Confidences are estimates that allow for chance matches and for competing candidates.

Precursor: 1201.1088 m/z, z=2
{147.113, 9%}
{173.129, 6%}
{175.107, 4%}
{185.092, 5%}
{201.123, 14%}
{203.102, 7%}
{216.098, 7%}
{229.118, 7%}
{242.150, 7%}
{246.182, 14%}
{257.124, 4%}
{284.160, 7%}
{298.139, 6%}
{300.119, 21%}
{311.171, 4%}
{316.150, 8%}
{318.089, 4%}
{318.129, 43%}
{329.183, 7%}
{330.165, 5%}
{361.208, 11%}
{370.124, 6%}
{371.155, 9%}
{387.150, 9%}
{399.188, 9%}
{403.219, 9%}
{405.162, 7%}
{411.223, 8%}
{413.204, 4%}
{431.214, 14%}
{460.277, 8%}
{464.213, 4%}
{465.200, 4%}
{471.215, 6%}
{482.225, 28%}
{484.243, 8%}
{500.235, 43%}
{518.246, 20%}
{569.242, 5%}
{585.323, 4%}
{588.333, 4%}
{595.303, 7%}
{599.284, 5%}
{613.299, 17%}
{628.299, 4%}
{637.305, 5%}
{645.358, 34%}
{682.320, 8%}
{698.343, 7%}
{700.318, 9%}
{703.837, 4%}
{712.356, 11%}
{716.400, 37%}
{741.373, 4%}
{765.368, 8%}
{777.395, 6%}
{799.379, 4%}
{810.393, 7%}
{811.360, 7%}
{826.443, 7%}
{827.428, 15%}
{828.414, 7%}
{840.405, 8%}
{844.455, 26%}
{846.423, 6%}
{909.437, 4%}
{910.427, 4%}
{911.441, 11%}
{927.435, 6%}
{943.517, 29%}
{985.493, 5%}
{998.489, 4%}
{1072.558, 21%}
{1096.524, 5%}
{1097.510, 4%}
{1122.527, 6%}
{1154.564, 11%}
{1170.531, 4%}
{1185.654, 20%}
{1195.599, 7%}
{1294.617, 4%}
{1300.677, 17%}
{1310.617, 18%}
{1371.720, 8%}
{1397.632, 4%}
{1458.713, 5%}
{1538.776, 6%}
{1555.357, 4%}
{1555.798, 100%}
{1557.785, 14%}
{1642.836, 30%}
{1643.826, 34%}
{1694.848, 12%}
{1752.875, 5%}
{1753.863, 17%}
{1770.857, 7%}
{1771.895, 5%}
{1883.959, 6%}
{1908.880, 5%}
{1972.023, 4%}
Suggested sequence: TTDLSIQSPSADLEVQAGQVDVK
Confidence in the match: 99%
Mods: none
Chemical formula: C101H169N27O40
Theoretical neutral mass: 2400.2020 Da
Mass error: +0.4 ppm
Intensity explained: 68%
Bonds covered: 19 of 22
Source protein: Protein AHNAK2 (AHNAK2, Q8IVF2)
Species: Homo sapiens
Order not fixed by the main ion series: I6-Q7, P9-S10
Identified fragments: y15 (1555.798), b3 (318.129), b5-18 (500.235), y7 (716.400), y6 (645.358), y16 M+1 (1643.826), y16 (1642.836), y9 (943.517), y8 (844.455), b3-18 (300.119), y10 (1072.558), b5 (518.246), y11 (1185.654), y12 (1300.677), y17-17 (1753.863), y8-17 (827.428), b15 (1557.785), y2 (246.182), b4 (431.214), int(LS) (201.123), y3 (361.208), a4 (403.219), int(PSAD) (371.155), y1 (147.113), int(PSADL) (484.243), y4 (460.277), y13 (1371.720), int(DLS) (316.150), b8-18 (828.414), b2 (203.102), int(IQ) (242.150), int(DL) (229.118), y8-18 (826.443), int(QS) (216.098), int(SIQ) (329.183), y15-17 (1538.776), int(DLS-18) (298.139), b8 (846.423), y18 (1883.959), int(LS-28) (173.129), b14 (1458.713), y17-18 (1752.875), int(TDL) (330.165), b2-18 (185.092), b4-18 (413.204), y5 (588.333), b7-18 (741.373), int(QAG) (257.124), int(SIQ-18) (311.171), a2 (175.107)

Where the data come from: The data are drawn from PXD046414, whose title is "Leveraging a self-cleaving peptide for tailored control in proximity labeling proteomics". The sample analysed here came from Homo sapiens. Sample details: material: cells; extract: streptavidin pull-down of biotinylated proteins. Peptides were generated by digestion with trypsin. Spectra were acquired on Q Exactive HF. Processing: isotope clusters collapsed and converted to charge 1; other peaks left as measured.